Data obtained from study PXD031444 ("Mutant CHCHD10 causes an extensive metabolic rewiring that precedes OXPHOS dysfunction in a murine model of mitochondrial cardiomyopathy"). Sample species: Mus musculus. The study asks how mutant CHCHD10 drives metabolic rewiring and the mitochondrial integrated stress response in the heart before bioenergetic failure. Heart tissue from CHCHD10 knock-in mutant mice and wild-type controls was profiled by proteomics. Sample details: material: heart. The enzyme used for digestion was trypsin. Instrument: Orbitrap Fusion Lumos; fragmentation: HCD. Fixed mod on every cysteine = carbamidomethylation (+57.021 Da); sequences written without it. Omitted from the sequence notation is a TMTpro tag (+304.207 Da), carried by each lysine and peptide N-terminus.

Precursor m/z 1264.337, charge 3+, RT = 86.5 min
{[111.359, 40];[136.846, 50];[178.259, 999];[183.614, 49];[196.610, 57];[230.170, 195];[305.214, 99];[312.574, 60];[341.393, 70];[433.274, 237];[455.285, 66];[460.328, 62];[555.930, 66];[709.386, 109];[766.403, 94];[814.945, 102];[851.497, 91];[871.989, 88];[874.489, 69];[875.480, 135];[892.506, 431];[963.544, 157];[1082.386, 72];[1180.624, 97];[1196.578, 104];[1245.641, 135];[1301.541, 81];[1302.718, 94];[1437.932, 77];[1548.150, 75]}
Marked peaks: y5 = 892.506, y6 = 963.544, y9 = 1302.718, b1 = 433.274, b3 = 709.386, b4 = 766.403, b8 = 1196.578, b9++ = 814.945, b16++ = 1180.624, y5-H2O = 874.489, y5-NH3 = 875.480, tag ion = 305.214
Likeliest peptide: QFEGLSDDKLGFGLEDEPLEAPTKEN (90%)
Modified residues: only the fixed ones
Elemental formula: C150[13C]21H267N33[15N]6O56
Matched intensity: 43%
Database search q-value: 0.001
Protein: Erlin-2 (Erlin2, Q8BFZ9)
Residues: 315-340
Order not fixed by the main ion series: F2-E3, L5-D8, L10-D16, P18-E20, P22-N26